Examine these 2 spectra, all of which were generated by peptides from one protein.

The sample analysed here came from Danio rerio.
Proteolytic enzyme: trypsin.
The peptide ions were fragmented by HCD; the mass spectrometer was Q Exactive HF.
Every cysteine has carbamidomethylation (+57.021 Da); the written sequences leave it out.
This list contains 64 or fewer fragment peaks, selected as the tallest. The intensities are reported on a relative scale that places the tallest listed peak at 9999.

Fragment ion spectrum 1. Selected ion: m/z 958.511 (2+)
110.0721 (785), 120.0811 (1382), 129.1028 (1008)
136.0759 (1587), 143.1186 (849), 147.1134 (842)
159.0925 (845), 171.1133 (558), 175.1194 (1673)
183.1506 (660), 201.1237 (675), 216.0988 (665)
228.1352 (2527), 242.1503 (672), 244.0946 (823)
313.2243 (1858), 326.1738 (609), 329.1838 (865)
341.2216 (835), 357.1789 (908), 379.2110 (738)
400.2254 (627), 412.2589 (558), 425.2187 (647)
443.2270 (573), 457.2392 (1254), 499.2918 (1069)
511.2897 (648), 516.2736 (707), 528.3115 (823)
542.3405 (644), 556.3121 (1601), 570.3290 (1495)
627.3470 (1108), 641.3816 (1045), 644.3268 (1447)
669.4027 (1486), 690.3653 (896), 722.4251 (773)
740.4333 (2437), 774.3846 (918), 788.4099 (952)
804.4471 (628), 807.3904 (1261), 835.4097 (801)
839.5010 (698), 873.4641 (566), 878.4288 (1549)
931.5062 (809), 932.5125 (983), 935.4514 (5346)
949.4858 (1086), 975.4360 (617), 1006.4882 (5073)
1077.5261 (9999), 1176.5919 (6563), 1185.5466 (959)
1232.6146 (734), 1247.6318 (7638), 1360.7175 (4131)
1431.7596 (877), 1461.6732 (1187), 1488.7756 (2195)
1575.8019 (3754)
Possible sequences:
1. VAGISGALAVAAGAYGAHGFR (very high)
Annotation: 1077.5261 (y11) | 1247.6318 (y13) | 1176.5919 (y12) | 935.4514 (y9) | 1006.4882 (y10) | 1360.7175 (y14) | 1575.8019 (y17) | 228.1352 (b3) | 740.4333 (b9) | 1488.7756 (y16) | 313.2243 (a4) | 175.1194 (y1) | 556.3121 (b7) | 136.0759 (imm Y) | 878.4288 (y8) | 669.4027 (b8) | 644.3268 (y6) | 120.0811 (imm F) | 807.3904 (y7) | 788.4099 (y17²⁺) | 1431.7596 (y15) | 329.1838 (AGIS internal) | 143.1186 (a2) | 341.2216 (b4) | 110.0721 (imm H) | 722.4251 (b9-H2O) | 379.2110 (y3) | 516.2736 (y4) | 839.5010 (b10) | 201.1237 (IS internal) | 242.1503 (AGI internal) | 216.0988 (SGA internal) | 873.4641 (y19²⁺) | 171.1133 (b2)

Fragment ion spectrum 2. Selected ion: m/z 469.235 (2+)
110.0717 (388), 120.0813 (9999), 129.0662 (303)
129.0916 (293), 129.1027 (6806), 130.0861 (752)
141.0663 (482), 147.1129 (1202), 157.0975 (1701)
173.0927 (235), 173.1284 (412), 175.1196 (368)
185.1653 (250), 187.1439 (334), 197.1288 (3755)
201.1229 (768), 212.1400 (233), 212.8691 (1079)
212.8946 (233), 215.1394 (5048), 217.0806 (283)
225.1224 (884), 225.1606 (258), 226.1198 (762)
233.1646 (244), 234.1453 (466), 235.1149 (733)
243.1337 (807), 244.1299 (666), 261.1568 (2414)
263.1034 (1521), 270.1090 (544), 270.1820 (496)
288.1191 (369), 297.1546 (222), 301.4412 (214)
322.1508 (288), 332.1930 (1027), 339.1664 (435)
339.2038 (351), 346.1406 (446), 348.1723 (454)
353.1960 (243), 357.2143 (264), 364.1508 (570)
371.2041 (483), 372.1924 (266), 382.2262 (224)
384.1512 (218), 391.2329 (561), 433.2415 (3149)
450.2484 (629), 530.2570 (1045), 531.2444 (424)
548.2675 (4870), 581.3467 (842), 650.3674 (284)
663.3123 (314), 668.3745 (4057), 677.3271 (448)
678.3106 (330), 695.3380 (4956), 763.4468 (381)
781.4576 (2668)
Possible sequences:
1. ELFDTANK (very high)
Annotation: 120.0813 (imm F) | 129.1027 (y1-H2O) | 215.1394 (a2) | 695.3380 (y6) | 548.2675 (y5) | 433.2415 (y4) | 261.1568 (y2) | 263.1034 (FD internal) | 147.1129 (y1) | 530.2570 (y5-H2O) | 332.1930 (y3) | 225.1224 (b2-H2O) | 243.1337 (b2) | 130.0861 (y1-NH3) | 244.1299 (y2-NH3) | 364.1508 (FDT internal) | 270.1090 (DTA-H2O internal) | 348.1723 (y6²⁺) | 346.1406 (FDT-H2O internal) | 339.1664 (y6-H2O²⁺) | 531.2444 (y5-NH3) | 288.1191 (DTA internal) | 678.3106 (y6-NH3) | 217.0806 (DT internal) | 372.1924 (b3-H2O) | 173.0927 (TA internal)

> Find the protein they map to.
Transmembrane protein 256 (tmem256, Q568J8).

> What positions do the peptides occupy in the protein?
VAGISGALAVAAGAYGAHGFR (10-30), ELFDTANK (40-47).

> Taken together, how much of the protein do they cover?
covered=29; length=114 residues; coverage=25%